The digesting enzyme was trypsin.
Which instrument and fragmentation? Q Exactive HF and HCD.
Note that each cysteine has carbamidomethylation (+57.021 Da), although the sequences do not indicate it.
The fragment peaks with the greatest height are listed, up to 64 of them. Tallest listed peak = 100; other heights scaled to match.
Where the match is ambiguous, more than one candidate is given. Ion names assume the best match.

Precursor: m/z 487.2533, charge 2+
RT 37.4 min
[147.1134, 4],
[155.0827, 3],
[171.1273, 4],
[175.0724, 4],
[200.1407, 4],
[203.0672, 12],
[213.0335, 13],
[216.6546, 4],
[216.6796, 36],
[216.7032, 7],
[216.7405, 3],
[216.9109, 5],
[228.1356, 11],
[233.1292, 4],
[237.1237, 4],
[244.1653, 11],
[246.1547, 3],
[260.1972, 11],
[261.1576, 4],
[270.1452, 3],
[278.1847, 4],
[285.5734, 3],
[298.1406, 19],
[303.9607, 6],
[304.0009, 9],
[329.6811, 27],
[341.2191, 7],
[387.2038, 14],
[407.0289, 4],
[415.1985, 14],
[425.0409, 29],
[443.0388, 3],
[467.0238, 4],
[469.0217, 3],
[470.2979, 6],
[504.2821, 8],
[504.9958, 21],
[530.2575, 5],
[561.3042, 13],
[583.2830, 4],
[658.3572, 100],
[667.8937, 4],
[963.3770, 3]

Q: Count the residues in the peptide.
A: Number of residues: 9.

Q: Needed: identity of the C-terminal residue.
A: The residue is lysine (K).

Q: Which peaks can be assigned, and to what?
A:
m/z 147.11: y1
m/z 155.08: int. PG
m/z 175.07: a2
m/z 203.07: b2
m/z 244.17: y2
m/z 298.14: b3-H2O
m/z 329.68: y6++
m/z 415.20: int. PGPY
m/z 504.28: y4
m/z 561.30: y5
m/z 658.36: y6

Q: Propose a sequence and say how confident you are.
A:
1. DSLPGPYPK [99%]

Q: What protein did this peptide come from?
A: NADH dehydrogenase [ubiquinone] 1 beta subcomplex subunit 8, mitochondrial (ndufb8, Q6P5L5), residues 37 to 45.

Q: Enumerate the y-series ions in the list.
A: y1, y2, y4, y5 and y6.